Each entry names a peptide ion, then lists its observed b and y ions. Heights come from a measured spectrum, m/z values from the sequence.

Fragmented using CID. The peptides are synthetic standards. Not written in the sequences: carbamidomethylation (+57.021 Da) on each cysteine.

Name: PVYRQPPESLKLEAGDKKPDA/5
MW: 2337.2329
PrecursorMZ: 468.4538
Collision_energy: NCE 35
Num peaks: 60
197.128 4 b2
205.082 1 y2
225.122 1 y6^3
244.129 1 y7^3
258.650 2 b4^2
279.666 5 y5^2
302.135 3 y3
310.822 1 y9^3
322.679 6 b5^2
337.179 2 y6^2
348.517 2 y10^3
360.192 1 b3
365.690 4 y7^2
371.206 5 b6^2
391.215 2 y11^3
401.209 30 y8^2
419.732 2 b7^2
428.910 3 y12^3
430.230 4 y4
432.575 1 b11^3
457.921 22 y13^3
484.253 8 b8^2
513.284 9 b13^3
516.293 1 b4
522.272 13 y10^2
527.769 7 b9^2
533.286 7 y15^3
536.963 100 b14^3
555.970 1 b15^3
558.325 3 y5
584.311 3 b10^2
586.320 8 y11^2
594.312 10 b16^3
608.323 1 y17^3
642.862 2 y12^2
644.352 5 b5
648.359 2 b11^2
660.357 2 y18^3
673.352 1 y6
679.709 1 b18^3
686.378 3 y13^2
704.901 1 b12^2
714.711 1 y19^3
730.373 1 y7
741.404 1 b6
750.899 1 y14^2
799.425 2 y15^2
801.410 1 y8
847.952 1 y16^2
890.965 1 b16^2
930.453 1 y9
955.013 1 b17^2
967.500 1 b8
1043.537 1 y10
1054.532 1 b9
1067.586 1 b19^2
1071.563 1 y19^2
1125.100 1 b20^2
1167.616 1 b10
1295.711 1 b11

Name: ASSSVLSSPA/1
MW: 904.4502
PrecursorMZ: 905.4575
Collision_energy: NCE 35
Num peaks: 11
361.172 2 y4
432.209 7 b5
474.256 12 y5
545.293 15 b6
573.324 3 y6
632.325 17 b7
660.356 3 y7
719.357 100 b8
747.388 3 y8
816.410 54 b9
834.420 4 y9

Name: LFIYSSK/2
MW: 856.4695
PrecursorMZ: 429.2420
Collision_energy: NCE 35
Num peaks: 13
147.113 1 y1
234.145 4 y2
261.160 41 b2
299.166 1 y5^2
321.177 4 y3
372.700 2 y6^2
374.244 7 b3
484.240 19 y4
537.307 1 b4
597.324 100 y5
624.339 1 b5
711.371 1 b6
744.393 10 y6

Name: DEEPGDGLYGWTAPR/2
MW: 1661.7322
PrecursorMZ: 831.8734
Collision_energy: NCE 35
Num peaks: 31
245.077 1 b2
272.172 3 y2
343.209 4 y3
374.119 3 b3
425.714 1 y7^2
444.257 6 y4
471.172 1 b4
482.256 1 y8^2
528.194 1 b5
568.280 1 y10^2
630.336 3 y5
643.221 2 b6
645.317 100 y12^2
687.357 11 y6
700.242 2 b7
709.839 9 y13^2
774.360 1 y14^2
813.326 8 b8
850.421 11 y7
963.505 1 y8
976.389 7 b9
1020.526 7 y9
1033.411 2 b10
1135.553 1 y10
1192.575 1 y11
1219.490 6 b11
1289.627 13 y12
1320.538 6 b12
1391.575 7 b13
1418.670 1 y13
1488.628 1 b14

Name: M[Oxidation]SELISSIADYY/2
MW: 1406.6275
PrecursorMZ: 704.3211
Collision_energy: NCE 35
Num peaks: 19
235.075 2 b2
345.145 19 y2
364.117 3 b3
460.171 12 y3
477.201 12 b4
531.209 43 y4
590.285 100 b5
644.293 12 y5
677.317 52 b6
731.325 23 y6
764.349 6 b7
818.357 97 y7
877.434 47 b8
931.441 12 y8
948.471 26 b9
1044.525 3 y9
1063.498 38 b10
1173.567 1 y10
1226.561 30 b11

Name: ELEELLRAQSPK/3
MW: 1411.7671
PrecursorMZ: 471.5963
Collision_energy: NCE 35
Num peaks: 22
147.113 2 y1
166.102 1 y3^2
230.132 1 y4^2
243.134 3 b2
244.166 3 y2
265.650 1 y5^2
331.198 5 y3
343.701 75 y6^2
372.177 3 b3
400.243 88 y7^2
442.248 2 b7^2
456.785 94 y8^2
477.766 1 b8^2
521.306 100 y9^2
530.293 20 y5
585.828 48 y10^2
614.303 1 b5
633.838 1 b11^2
642.370 2 y11^2
686.394 1 y6
727.387 1 b6
954.525 1 b8

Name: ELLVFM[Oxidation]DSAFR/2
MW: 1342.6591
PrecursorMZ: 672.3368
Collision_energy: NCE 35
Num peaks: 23
243.134 6 b2
298.145 1 y5^2
322.187 7 y2
356.218 11 b3
393.224 4 y3
445.197 6 y7^2
455.286 9 b4
480.257 5 y4
494.731 8 y8^2
551.273 23 y9^2
595.283 12 y5
602.355 3 b5
607.816 1 y10^2
742.319 19 y6
749.390 2 b6
864.417 2 b7
889.387 100 y7
951.449 1 b8
988.456 26 y8
1022.486 3 b9
1101.540 8 y9
1169.555 2 b10
1214.624 1 y10

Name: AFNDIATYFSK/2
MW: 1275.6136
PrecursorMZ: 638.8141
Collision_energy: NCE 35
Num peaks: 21
219.113 7 b2
234.145 7 y2
333.156 4 b3
358.684 1 y6^2
381.213 17 y3
415.226 1 y7^2
448.183 17 b4
529.761 9 y9^2
544.277 34 y4
561.267 39 b5
603.295 11 y10^2
632.304 5 b6
645.324 22 y5
716.361 100 y6
733.352 9 b7
829.445 21 y7
896.415 10 b8
944.472 19 y8
1043.483 12 b9
1058.515 50 y9
1130.515 4 b10

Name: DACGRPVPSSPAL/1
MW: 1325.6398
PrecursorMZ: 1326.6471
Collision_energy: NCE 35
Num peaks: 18
387.224 1 y4
404.123 1 b4
474.256 1 y5
560.225 5 b5
571.309 6 y6
657.277 1 b6
670.377 1 y7
756.346 2 b7
767.430 3 y8
853.398 1 b8
923.531 2 y9
940.431 2 b9
980.552 5 y10
1027.463 3 b10
1124.515 1 b11
1140.583 3 y11
1195.552 3 b12
1211.620 100 y12

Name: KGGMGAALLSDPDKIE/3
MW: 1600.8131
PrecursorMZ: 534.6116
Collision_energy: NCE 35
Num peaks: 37
186.124 1 b2
195.123 1 y3^2
216.107 1 b5^2
243.145 1 b3
261.145 2 y2
287.144 1 b7^2
301.163 6 y5^2
343.686 1 b8^2
358.677 1 y6^2
374.186 1 b4
389.239 1 y3
400.228 6 b9^2
402.193 2 y7^2
431.207 1 b5
443.744 3 b10^2
458.735 1 y8^2
501.258 12 b11^2
504.266 1 y4
515.277 1 y9^2
549.784 1 b12^2
550.795 1 y10^2
573.281 2 b7
601.319 15 y5
607.298 1 b13^2
671.345 18 b14^2
680.345 1 y13^2
686.365 4 b8
716.346 4 y6
727.887 100 b15^2
737.366 1 y15^2
799.449 2 b9
803.378 4 y7
886.482 1 b10
916.462 1 y8
1001.508 2 b11
1213.588 1 b13
1341.683 1 b14

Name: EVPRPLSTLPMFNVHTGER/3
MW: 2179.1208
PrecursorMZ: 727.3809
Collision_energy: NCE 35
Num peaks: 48
229.118 7 b2
231.619 1 y4^2
290.166 1 b5^2
300.148 9 y5^2
304.162 2 y2
326.171 3 b3
349.683 5 y6^2
361.183 14 y3
390.224 3 b7^2
462.231 23 y4
480.238 11 y8^2
482.272 8 b4
497.290 8 b9^2
545.759 8 y9^2
545.816 8 b10^2
579.325 8 b5
594.285 100 y10^2
599.290 69 y5
611.337 9 b11^2
650.827 8 y11^2
684.871 51 b12^2
692.409 11 b6
698.358 21 y6
701.351 13 y12^2
741.892 7 b13^2
779.441 3 b7
791.427 20 b14^2
801.409 6 y14^2
812.401 37 y7
849.935 12 y15^2
859.956 14 b15^2
880.489 21 b8
910.480 12 b16^2
938.991 4 b17^2
959.469 40 y8
976.512 71 y17^2
993.573 65 b9
1003.512 14 b18^2
1026.046 3 y18^2
1090.510 8 y9
1090.625 8 b10
1187.563 32 y10
1221.666 8 b11
1300.647 1 y11
1368.734 3 b12
1401.694 1 y12
1482.777 2 b13
1581.846 4 b14